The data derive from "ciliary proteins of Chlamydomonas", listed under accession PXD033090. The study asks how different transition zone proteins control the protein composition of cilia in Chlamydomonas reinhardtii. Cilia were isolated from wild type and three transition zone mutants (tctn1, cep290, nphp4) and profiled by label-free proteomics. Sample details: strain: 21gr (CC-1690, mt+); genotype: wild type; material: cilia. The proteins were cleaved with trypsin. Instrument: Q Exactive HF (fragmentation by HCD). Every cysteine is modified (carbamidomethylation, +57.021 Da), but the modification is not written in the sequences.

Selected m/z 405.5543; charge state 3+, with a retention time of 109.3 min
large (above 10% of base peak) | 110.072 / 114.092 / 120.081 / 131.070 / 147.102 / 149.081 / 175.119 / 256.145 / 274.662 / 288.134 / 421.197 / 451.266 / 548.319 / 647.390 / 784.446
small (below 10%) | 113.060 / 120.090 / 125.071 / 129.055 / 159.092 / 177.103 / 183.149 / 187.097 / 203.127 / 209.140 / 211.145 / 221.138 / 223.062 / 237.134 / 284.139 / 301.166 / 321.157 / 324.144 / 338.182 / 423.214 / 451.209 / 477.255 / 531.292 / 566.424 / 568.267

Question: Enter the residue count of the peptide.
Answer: 9 residues.

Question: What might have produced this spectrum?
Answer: FPWHVPLYR
Assignment confidence: 99%

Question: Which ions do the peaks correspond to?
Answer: y1 175.119, y2 338.182, y3 451.266, y4 548.319, y4^2 274.662, y5 647.390, y6 784.446, b4 568.267, y2-NH3 321.157, y4-NH3 531.292, y7-NH3^2 477.255, int(PL-CO) 183.149, int(HV-CO) 209.140, int(PL) 211.145, int(HV) 237.134, int(PW-CO) 256.145, int(PW) 284.139, int(WH) 324.144, int(PWH) 421.197, int(WHV) 423.214, immonium H 110.072, immonium F 120.081, immonium W 159.092